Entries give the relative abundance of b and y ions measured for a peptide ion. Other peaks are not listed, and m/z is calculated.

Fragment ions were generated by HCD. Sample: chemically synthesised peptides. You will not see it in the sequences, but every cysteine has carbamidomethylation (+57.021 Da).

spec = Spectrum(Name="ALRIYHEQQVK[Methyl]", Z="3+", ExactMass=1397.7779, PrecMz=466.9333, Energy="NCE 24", x=[161.128, 260.197, 323.182, 341.230, 377.722, 388.255, 391.711, 442.243, 454.314, 473.243, 506.272, 516.314, 529.785, 570.301, 607.836, 617.377, 619.836, 645.357, 664.378, 754.436, 782.416], h=[25, 5, 3, 4, 99, 10, 30, 61, 4, 5, 22, 44, 4, 42, 15, 41, 19, 100, 4, 25, 4], assignment=["y1+", "y2+", "y5++", "b3+", "b6++", "y3+", "y6++", "b7++", "b4+", "y7++", "b8++", "y4+", "y8++", "b9++", "y9++", "b5+", "b10++", "y5+", "y10++", "b6+", "y6+"])

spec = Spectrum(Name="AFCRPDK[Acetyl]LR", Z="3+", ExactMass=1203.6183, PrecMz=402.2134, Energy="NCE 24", x=[175.119, 219.113, 413.748, 458.309, 493.764, 567.298, 670.388], h=[1, 3, 5, 2, 100, 37, 3], assignment=["y1+", "b2+", "y6++", "y3+", "y7++", "y8++", "y5+"])

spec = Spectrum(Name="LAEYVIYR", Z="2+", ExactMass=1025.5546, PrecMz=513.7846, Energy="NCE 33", x=[175.119, 185.128, 314.171, 338.182, 451.266, 477.234, 550.335, 713.398, 842.441], h=[25, 40, 11, 17, 32, 2, 39, 78, 100], assignment=["y1+", "b2+", "b3+", "y2+", "y3+", "b4+", "y4+", "y5+", "y6+"])

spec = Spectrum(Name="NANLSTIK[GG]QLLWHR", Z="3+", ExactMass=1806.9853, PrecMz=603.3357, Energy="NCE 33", x=[175.119, 186.087, 249.632, 300.130, 312.178, 413.214, 498.257, 500.246, 547.815, 604.357, 611.341, 654.880, 655.875, 698.396, 724.425, 754.938, 811.960, 817.444, 847.478, 852.484, 1094.622, 1207.706, 1308.754, 1395.786], h=[40, 66, 3, 41, 56, 12, 100, 5, 29, 19, 74, 30, 8, 95, 49, 47, 55, 9, 14, 93, 40, 11, 12, 7], assignment=["y1+", "b2+", "y3++", "b3+", "y2+", "b4+", "y3+", "b5+", "y7++", "y8++", "y4+", "y9++", "b11++", "y10++", "y5+", "y11++", "y12++", "b13++", "y13++", "y6+", "y7+", "y8+", "y9+", "y10+"])

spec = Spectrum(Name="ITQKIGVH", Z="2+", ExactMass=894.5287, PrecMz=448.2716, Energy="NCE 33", x=[156.077, 215.139, 255.145, 312.167, 391.730, 425.251, 471.293, 553.346, 641.398, 681.404, 782.452], h=[100, 4, 3, 15, 16, 14, 5, 16, 2, 9, 15], assignment=["y1+", "b2+", "y2+", "y3+", "y7++", "y4+", "b4+", "y5+", "b6+", "y6+", "y7+"])

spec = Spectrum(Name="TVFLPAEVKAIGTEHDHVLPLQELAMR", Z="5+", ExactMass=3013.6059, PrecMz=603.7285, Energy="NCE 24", x=[175.119, 201.123, 245.644, 306.159, 348.192, 374.195, 377.197, 461.276, 479.263, 490.281, 535.805, 615.988, 619.323, 649.011, 686.705, 719.056, 747.382, 842.451, 852.120, 860.466, 923.478, 957.519, 973.013, 1015.528, 1029.555], h=[9, 100, 3, 10, 16, 7, 41, 6, 28, 33, 3, 3, 62, 4, 13, 4, 25, 6, 65, 4, 4, 12, 4, 3, 6], assignment=["y1+", "b2+", "y4++", "y2+", "b3+", "y6++", "y3+", "b4+", "y8++", "y4+", "y9++", "b17+++", "y5+", "b18+++", "b19+++", "b20+++", "y6+", "b23+++", "y23+++", "y7+", "b17++", "y8+", "b18++", "y18++", "b19++"])

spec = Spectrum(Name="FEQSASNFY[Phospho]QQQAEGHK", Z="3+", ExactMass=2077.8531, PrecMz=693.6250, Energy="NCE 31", x=[147.113, 277.118, 284.172, 335.169, 341.193, 399.199, 405.177, 463.228, 470.236, 492.209, 541.273, 563.246, 584.743, 650.278, 658.277, 669.331, 715.298, 758.814, 764.321, 794.333, 797.390, 837.849, 901.878, 911.389, 925.449, 966.400, 966.881, 1154.419, 1168.478, 1315.547, 1429.590, 1516.622], h=[15, 100, 15, 1, 55, 2, 25, 5, 40, 8, 73, 6, 22, 10, 47, 43, 37, 67, 9, 38, 44, 71, 10, 8, 47, 5, 5, 2, 59, 19, 8, 8], assignment=["y1+", "b2+", "y2+", "y6++", "y3+", "y7++", "b3+", "y8++", "y4+", "b4+", "y5+", "b5+", "y9++", "b6+", "y10++", "y6+", "y11++", "y12++", "b7+", "y13++", "y7+", "y14++", "y15++", "b8+", "y8+", "y16++", "b16++", "b9+", "y9+", "y10+", "y11+", "y12+"])